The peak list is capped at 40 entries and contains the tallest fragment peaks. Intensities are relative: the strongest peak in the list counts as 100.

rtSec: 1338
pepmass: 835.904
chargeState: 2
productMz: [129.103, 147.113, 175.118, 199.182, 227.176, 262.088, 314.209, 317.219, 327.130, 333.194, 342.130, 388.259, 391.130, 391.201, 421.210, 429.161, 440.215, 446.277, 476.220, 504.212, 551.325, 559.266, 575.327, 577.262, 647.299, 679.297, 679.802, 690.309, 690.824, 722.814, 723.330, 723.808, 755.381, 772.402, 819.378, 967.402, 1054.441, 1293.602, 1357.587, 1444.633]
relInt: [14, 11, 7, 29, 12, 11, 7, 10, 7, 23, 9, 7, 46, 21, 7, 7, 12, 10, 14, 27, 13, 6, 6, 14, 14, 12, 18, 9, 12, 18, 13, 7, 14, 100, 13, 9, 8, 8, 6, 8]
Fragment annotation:
y1 +K: 147.113
y3 +PM(ox): 391.201
y11: 1357.587
y11++: 679.297
y12 +S: 1444.633
y12++: 722.814
b2 +LI: 227.176
b3 +S: 314.209
y1-H2O: 129.103
y11-CH4SO++: 647.299
a2: 199.182
int. PED: 342.130
int. SPED: 429.161
y11++ 13C: 679.802
Proposed peptide: LISPEDMQTHQPM(ox)K, 85%; anything else, 15%
Formula: C70H115N19O24S2 | Matched intensity: 31% | Stretches of unproven order: P4-Q11, P12-M13

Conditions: In terms of species, the sample is from Saccharomyces cerevisiae. Conditions of this sample: material: mitochondria; genotype: fmp40 deletion; method: Orbitrap Exploris 480, DDA positive mode. Digestion enzyme: trypsin. Fragmentation type: HCD.